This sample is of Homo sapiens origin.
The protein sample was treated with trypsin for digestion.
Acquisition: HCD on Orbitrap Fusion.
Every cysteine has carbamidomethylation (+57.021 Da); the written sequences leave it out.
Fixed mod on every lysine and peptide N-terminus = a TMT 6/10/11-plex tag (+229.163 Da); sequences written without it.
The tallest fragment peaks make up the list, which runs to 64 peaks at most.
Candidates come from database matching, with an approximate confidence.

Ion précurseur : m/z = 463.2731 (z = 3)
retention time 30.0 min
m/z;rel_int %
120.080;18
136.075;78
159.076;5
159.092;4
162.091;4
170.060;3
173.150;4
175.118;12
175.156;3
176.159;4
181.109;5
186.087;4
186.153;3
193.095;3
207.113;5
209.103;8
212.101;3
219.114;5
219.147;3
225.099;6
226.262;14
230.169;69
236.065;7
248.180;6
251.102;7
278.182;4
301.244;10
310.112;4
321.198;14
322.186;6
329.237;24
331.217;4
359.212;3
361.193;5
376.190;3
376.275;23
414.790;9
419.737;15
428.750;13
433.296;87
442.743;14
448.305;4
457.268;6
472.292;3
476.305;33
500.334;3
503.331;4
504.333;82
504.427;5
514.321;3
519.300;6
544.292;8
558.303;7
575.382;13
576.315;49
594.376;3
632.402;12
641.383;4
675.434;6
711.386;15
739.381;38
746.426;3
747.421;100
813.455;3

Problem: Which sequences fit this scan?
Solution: VFVGDHAGK
Confidence: firm

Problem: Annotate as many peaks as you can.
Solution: 747.421 is b5, 433.296 is y2, 504.333 is y3, 230.169 is cleaved tag, 739.381 is y5-NH3, 476.305 is b2, 329.237 is b1, 376.275 is y1, 120.080 is F immonium, 442.743 is b6²⁺, 321.198 is y4²⁺, 575.382 is b3, 632.402 is b4, 301.244 is a1, 209.103 is internal HA, 457.268 is precursor-H2O³⁺, 181.109 is internal HA-CO, 310.112 is internal GDH, 641.383 is y4, 448.305 is a2